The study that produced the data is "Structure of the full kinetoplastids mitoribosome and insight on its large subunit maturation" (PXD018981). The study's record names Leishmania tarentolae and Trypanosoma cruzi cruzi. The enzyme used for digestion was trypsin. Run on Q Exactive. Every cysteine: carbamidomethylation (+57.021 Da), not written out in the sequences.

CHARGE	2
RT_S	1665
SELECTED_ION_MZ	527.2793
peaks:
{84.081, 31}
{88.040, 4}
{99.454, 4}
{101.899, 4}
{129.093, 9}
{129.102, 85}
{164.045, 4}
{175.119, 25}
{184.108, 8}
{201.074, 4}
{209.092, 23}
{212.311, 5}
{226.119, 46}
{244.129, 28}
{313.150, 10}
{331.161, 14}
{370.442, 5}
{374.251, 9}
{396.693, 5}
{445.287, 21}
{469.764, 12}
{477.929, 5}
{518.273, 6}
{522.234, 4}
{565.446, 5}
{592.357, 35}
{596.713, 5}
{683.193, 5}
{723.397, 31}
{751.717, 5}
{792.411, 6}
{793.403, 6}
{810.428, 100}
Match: DKSMFAAKR
ID confidence: 0.99
Runners-up: none
PTMs: none
Calculated monoisotopic mass: 1052.5437 Da
Cleavages seen: 7 of 8
Peak annotations:
175.119 → y1
374.251 → y3
445.287 → y4
592.357 → y5
723.397 → y6
810.428 → y7
469.764 → y8²⁺
244.129 → b2
331.161 → b3
792.411 → y7-H2O
793.403 → y7-NH3
226.119 → b2-H2O
313.150 → b3-H2O
88.040 → a1
518.273 → p-H2O²⁺
84.081 → imm K-NH3